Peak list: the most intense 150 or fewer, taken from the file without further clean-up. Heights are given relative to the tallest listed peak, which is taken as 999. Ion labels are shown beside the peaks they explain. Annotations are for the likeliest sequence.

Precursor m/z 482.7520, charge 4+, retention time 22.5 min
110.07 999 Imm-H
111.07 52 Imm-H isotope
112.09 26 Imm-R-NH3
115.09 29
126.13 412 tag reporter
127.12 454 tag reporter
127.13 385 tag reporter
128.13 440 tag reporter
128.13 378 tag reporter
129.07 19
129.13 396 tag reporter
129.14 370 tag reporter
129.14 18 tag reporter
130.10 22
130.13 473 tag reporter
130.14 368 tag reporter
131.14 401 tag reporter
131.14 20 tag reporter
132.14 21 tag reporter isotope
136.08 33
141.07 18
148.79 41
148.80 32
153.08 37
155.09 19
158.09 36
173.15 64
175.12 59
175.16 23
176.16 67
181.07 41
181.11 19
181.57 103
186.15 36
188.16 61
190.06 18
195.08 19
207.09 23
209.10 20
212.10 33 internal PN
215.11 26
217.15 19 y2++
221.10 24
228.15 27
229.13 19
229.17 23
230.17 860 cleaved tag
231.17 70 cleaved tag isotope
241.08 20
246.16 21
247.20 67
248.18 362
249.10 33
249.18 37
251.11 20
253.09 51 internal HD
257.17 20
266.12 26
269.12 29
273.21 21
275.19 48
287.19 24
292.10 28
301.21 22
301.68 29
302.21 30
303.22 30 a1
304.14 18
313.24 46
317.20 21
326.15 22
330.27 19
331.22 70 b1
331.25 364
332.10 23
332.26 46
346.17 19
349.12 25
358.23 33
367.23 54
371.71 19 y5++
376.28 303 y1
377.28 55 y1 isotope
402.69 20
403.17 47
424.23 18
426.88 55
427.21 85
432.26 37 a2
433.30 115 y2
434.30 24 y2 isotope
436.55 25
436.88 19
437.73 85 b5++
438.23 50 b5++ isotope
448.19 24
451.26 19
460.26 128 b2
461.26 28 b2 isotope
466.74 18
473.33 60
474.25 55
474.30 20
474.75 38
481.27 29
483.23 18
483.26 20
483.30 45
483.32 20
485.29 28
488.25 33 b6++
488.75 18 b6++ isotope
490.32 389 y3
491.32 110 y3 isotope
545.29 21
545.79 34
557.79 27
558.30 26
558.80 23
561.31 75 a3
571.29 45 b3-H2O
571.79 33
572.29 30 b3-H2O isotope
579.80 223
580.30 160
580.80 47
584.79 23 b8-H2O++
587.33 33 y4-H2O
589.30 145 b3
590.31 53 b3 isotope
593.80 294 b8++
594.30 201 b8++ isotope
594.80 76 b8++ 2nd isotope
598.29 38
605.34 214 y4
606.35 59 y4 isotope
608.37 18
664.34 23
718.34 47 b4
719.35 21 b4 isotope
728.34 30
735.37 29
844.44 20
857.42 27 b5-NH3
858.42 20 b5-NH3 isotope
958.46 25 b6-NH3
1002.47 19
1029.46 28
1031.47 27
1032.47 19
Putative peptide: [+229.1629]-TEEERTPNHDGGK[+229.1629] (0.99)
Formula: C74[13C]8H132N22[15N]2O29
Calculated monoisotopic mass: 1926.9801 Da
Explained intensity: 70%
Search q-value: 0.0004
Protein: Neural cell adhesion molecule 1 (Ncam1, P13595)
Organism: Mus musculus
Neutral mass: 1926.979 Da
Order not fixed by the main ion series: P7-N8

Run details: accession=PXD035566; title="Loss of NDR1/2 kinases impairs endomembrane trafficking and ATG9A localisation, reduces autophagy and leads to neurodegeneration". The origin of the sample is Mus musculus. Conditions of this sample: strain: C57BL/6J background; material: hippocampus; time: postnatal day 20; extract: total proteome (phospho-enrichment flow-through), high-pH reversed-phase fraction; tmt mix: 5 control and 5 Ndr1/2 double knockout hippocampi; fraction: high-pH fraction 4. Proteins were subjected to digestion with trypsin. Fragmentation by HCD; spectra measured on Orbitrap Eclipse.